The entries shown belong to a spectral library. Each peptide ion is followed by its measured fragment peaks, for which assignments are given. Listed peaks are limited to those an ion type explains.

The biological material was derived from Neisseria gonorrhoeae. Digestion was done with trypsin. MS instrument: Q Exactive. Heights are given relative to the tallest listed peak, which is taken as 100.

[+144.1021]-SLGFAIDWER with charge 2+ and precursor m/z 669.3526
120.081  20.2 "immonium F",
158.093  9.6 "y1-NH3",
175.119  58.5 "y1",
204.150  25.1 "a1",
205.098  4.8 "int. GF",
232.145  36.7 "b1",
276.132  7.6 "int. GFA",
287.136  8.5 "y2-NH3",
300.156  4.9 "int. AID",
302.114  5.2 "int. DW",
304.163  5.0 "y2",
317.234  4.8 "a2",
345.228  9.4 "b2",
402.250  23.0 "b3",
473.217  7.2 "y3-NH3",
490.241  98.4 "y3",
521.324  24.4 "a4",
549.320  31.8 "b4",
605.266  9.8 "y4",
620.357  26.3 "b5",
718.345  11.8 "y5",
789.389  28.9 "y6",
848.467  21.7 "b7",
936.458  18.9 "y7",
993.478  60.7 "y8",
1106.563  51.4 "y9",
1337.700  100.0 "precursor"
Est. probability: 99%

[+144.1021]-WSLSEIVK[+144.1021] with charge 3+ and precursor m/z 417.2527
145.109  21.5 "cleaved tag",
189.087  1.1 "int. SE-CO",
199.071  3.1 "int. SE-H2O",
217.082  2.6 "int. SE",
274.187  1.0 "y1-NH3",
291.215  100.0 "y1",
303.194  2.8 "a1",
331.189  21.2 "b1",
390.283  87.7 "y2",
400.211  6.3 "b2-H2O",
503.306  12.9 "a3",
503.371  8.4 "y3",
513.296  7.6 "b3-H2O",
531.307  22.9 "b3",
590.341  3.6 "a4",
600.327  39.3 "b4-H2O",
614.402  3.1 "y4-H2O",
618.336  12.3 "b4",
719.390  3.7 "a5",
729.366  13.6 "b5-H2O",
747.380  16.8 "b5"
Est. probability: 99%

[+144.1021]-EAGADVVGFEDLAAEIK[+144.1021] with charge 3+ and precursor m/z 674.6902
120.081  63.7 "immonium F",
145.108  19.7 "cleaved tag",
177.102  10.5 "int. GF-CO",
201.124  6.7 "int. DL-CO",
205.097  8.7 "int. GF",
229.118  8.5 "int. DL",
246.158  8.5 "a1",
291.215  80.7 "y1",
404.299  40.9 "y2",
473.252  10.0 "b4",
533.336  11.6 "y3",
588.273  100.0 "b5",
604.381  32.6 "y4",
687.342  77.5 "b6",
786.407  25.5 "b7",
788.502  4.6 "y6",
843.433  40.3 "b8",
1234.582  22.4 "b11"
Est. probability: 99%

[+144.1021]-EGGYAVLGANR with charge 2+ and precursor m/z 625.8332
112.087  1.9 "immonium R-NH3",
136.076  3.9 "immonium Y",
145.109  8.3 "cleaved tag",
158.092  3.2 "y1-NH3",
171.112  1.9 "int. AV",
175.119  10.8 "y1",
246.157  11.3 "a1",
272.134  5.9 "y2-NH3",
274.152  9.2 "b1",
278.113  2.7 "int. GGY",
289.161  1.8 "y2",
292.129  1.5 "int. GYA",
331.172  1.7 "b2",
349.150  5.3 "int. GGYA",
360.199  3.3 "y3",
388.195  12.3 "b3",
400.192  3.6 "y4-NH3",
417.219  9.0 "y4",
513.280  4.8 "y5-NH3",
523.263  16.8 "a4",
530.305  12.1 "y5",
551.258  22.9 "b4",
594.297  4.3 "a5",
622.295  33.3 "b5",
629.372  9.7 "y6",
693.372  3.6 "a6",
700.409  16.2 "y7",
721.362  21.1 "b6",
834.446  3.0 "b7",
863.477  8.9 "y8",
891.475  3.8 "b8",
920.491  8.7 "y9",
960.492  3.3 "y10-NH3",
977.515  63.4 "y10",
1250.660  100.0 "precursor"
Est. probability: 99%

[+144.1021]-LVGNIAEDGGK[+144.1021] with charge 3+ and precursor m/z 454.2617
145.109  41.0 "cleaved tag",
230.198  12.0 "a1",
258.194  21.2 "b1",
291.215  42.1 "y1",
348.236  14.6 "y2",
357.262  8.7 "b2",
405.258  43.3 "y3",
414.283  13.2 "b3",
528.327  100.0 "b4",
641.413  22.6 "b5",
649.328  10.5 "y5"
Est. probability: 99%

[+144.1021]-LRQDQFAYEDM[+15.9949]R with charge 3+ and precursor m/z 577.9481
120.081  18.2 "immonium F",
136.076  20.1 "immonium Y",
145.109  19.8 "cleaved tag",
175.119  24.8 "y1",
258.156  42.1 "y2-CH4SO",
322.155  10.3 "y2",
397.269  4.8 "b2-NH3",
502.224  4.9 "y4-CH4SO",
640.354  10.4 "b4-NH3",
657.381  100.0 "b4",
665.288  20.3 "y5-CH4SO",
736.328  17.4 "y6-CH4SO",
757.444  10.9 "a5",
768.412  5.9 "b5-NH3",
785.442  47.2 "b5",
883.396  8.5 "y7-CH4SO",
932.506  26.1 "b6",
975.547  6.7 "a7",
1003.540  9.8 "b7",
1004.549  10.2 "b7 13C",
1410.671  9.8 "b10"
Est. probability: 99%